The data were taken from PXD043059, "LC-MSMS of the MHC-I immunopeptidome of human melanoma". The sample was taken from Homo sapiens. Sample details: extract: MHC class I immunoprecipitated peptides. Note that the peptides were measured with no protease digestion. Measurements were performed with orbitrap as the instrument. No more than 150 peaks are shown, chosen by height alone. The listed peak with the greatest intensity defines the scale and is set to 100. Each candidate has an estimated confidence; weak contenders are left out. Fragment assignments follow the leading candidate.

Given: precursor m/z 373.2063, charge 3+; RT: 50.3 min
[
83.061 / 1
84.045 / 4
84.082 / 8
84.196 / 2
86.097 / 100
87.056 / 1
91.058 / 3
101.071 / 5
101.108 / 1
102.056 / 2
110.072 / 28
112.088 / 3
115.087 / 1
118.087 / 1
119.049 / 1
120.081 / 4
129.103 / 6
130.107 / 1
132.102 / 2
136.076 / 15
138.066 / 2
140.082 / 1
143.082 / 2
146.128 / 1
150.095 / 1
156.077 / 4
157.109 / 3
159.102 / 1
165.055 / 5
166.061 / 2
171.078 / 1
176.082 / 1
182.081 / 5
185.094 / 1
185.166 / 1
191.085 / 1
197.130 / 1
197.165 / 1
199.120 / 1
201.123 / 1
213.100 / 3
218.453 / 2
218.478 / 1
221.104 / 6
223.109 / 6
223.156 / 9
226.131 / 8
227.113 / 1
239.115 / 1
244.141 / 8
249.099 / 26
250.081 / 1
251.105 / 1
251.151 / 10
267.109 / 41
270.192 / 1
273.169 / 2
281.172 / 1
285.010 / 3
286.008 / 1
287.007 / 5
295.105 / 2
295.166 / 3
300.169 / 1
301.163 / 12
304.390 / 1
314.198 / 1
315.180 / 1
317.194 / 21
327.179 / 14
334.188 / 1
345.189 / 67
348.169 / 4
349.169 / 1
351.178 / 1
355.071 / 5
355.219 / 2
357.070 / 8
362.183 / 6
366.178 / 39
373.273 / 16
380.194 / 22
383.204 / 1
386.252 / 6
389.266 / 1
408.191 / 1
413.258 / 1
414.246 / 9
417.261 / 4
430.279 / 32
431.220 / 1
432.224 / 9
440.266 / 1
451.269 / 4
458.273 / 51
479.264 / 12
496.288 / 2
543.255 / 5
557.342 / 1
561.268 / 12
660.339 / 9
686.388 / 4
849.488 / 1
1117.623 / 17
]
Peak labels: 182.081 -> y1 +Y, 295.166 -> y2 +I, 432.224 -> y3 +H, 561.268 -> y4 +E, 660.339 -> y5 +V, 244.141 -> b2 +RS, 345.189 -> b3 +T, 458.273 -> b4 +L, 557.342 -> b5 +V, 686.388 -> b6 +E, 543.255 -> y4-H2O, 226.131 -> b2-H2O, 227.113 -> b2-NH3, 327.179 -> b3-H2O, 440.266 -> b4-H2O, 317.194 -> a3, 430.279 -> a4, 223.156 -> int HI-CO, 239.115 -> int EH-CO, 249.099 -> int EH-H2O, 251.151 -> int HI, 267.109 -> int EH, 348.169 -> int VEH-H2O, 362.183 -> int EHI-H2O, 366.178 -> int VEH, 380.194 -> int EHI, 479.264 -> int LVEH, 84.045 -> imm(E-H2O), 86.097 -> imm(L/I), 102.056 -> imm(E), 110.072 -> imm(H), 112.088 -> imm(R-NH3), 136.076 -> imm(Y), 349.169 -> int VEH-H2O M+1
Assignment: RSTLVEHIY
P(correct): 99%
Also possible: -
Modifications: none
Elemental formula: C50H80N14O15
Theoretical neutral mass: 1116.5928 Da
Precursor error: +3.9 ppm
Intensity explained: 75%
Precursor neutral mass: 1116.597 Da
Order taken from the database: R1-S2